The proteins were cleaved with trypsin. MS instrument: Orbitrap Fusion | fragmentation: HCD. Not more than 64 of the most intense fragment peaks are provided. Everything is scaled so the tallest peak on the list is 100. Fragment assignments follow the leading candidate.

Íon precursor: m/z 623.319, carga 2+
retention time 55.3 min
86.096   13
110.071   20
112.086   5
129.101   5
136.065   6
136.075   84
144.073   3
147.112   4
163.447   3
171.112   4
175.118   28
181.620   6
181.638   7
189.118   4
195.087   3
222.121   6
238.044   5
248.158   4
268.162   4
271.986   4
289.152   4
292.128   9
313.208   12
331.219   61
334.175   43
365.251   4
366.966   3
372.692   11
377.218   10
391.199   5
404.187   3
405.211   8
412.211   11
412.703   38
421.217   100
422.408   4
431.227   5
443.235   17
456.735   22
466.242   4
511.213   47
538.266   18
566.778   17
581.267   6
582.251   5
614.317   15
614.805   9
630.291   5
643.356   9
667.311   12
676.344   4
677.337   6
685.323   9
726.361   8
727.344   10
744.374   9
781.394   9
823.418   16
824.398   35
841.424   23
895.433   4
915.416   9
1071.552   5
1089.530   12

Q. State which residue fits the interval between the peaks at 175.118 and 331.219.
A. The two peaks differ by 156.101; this matches arginine (R), residue mass 156.101.

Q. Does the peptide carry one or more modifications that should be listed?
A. Nope.

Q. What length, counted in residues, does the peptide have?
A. Number of residues: 11.

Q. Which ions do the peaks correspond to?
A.
175.118,y1 +R
331.219,y2 +R
744.374,y6
372.692,y6++
841.424,y7 +P
421.217,y7++
456.735,y8++ +A
538.266,y9++ +Y
566.778,y10++ +G
171.112,b2 +LG
334.175,b3 +Y
405.211,b4 +A
915.416,b9
313.208,y2-H2O
630.291,y5-NH3
726.361,y6-H2O
727.344,y6-NH3
823.418,y7-H2O
824.398,y7-NH3
412.211,y7-H2O++
412.703,y7-NH3++
895.433,y8-NH3
377.218,a4
614.317,precursor-H2O++
614.805,precursor-NH3++
292.128,GYA internal
511.213,PPNSD internal
667.311,PPNSDR internal
86.096,imm(L/I)
112.086,imm(R-NH3)
136.075,imm(Y)

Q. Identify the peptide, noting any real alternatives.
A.
#1 LGYAPPNSDRR | 0.99

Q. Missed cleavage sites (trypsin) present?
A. 1 in total, after R10.

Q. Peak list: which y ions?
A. y1, y2, y6, y7, y8, y9 and y10.